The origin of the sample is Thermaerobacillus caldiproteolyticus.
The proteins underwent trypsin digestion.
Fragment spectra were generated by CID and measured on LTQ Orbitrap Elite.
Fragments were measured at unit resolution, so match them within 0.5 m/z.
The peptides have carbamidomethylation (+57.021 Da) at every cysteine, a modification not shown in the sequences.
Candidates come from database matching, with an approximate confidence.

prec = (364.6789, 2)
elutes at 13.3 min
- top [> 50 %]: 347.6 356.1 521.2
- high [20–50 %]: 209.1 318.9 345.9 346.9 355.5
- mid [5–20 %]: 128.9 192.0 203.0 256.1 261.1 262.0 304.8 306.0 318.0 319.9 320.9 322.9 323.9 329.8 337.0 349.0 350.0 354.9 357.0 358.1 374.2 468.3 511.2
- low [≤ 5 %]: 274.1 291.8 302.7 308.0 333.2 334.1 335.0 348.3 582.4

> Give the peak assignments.
261.1 [y3 +GGK] | 374.2 [y4 +L] | 511.2 [y5 +H] | 256.1 [y5++] | 354.9 [b3 +CGH] | 468.3 [b4 +L] | 337.0 [b3-H2O] | 355.5 [precursor-H2O++]

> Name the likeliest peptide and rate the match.
CGHLGGK
Confidence in the match: 95%
Next best: none found

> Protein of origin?
Isocitrate lyase (HNR31_001611, A0A7W0BYS1), residues 187 to 193.